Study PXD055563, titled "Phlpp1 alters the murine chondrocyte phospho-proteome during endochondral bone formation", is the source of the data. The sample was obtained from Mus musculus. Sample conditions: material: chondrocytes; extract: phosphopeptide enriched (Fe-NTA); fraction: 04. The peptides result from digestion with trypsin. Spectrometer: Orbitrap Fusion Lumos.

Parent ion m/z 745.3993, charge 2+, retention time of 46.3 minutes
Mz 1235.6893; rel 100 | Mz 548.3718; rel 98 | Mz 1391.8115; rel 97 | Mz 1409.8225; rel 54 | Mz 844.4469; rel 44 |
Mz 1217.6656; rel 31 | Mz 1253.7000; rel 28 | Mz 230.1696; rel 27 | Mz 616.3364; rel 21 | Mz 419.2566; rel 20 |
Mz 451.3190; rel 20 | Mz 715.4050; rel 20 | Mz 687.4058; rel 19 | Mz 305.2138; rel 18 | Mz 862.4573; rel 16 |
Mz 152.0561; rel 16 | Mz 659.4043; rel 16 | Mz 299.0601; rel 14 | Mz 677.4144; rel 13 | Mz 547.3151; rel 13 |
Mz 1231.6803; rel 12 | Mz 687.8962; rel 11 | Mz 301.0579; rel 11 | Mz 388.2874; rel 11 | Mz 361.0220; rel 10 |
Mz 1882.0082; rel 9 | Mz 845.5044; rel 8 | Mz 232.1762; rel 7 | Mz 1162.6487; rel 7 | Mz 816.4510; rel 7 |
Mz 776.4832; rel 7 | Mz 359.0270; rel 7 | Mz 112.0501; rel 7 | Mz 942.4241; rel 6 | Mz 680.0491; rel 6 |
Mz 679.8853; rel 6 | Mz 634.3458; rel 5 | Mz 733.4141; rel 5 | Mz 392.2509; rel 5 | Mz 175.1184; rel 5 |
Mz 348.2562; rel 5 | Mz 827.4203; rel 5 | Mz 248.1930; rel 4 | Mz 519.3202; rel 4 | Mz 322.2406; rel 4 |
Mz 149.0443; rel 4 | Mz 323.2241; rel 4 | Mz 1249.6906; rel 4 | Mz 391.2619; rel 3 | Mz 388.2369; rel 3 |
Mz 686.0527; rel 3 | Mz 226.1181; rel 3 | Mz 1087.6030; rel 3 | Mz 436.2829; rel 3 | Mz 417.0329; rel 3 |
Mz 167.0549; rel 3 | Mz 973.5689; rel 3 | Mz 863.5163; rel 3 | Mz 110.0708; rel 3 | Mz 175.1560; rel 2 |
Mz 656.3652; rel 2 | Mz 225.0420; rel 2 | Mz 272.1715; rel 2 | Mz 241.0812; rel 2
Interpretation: (tmtpro)-NQS(ph)VEPK(tmtpro), 99%
PTMs: a TMTpro tag on the N-terminus, phosphorylation on S3 and a TMTpro tag on K7; Formula: C49[13C]14H107N12[15N]4O22P; Intensity explained: 35%; Cleavages seen: 6 of 6; From protein: Zinc finger MYND domain-containing protein 11 (Zmynd11, Q8R5C8); Position in protein: 401-407; Species: Mus musculus; Precursor neutral mass: 1488.784 Da
Peaks accounted for: 451.3190 y1; 548.3718 y2; 677.4144 y3; 776.4832 y4; 419.2566 b1; 547.3151 b2; 942.4241 b5; 659.4043 y3-18; 845.5044 y5-98; 973.5689 y6-98; 616.3364 b3-98; 715.4050 b4-98; 844.4469 b5-98; 391.2619 a1; 519.3202 a2; 305.2138 intact tag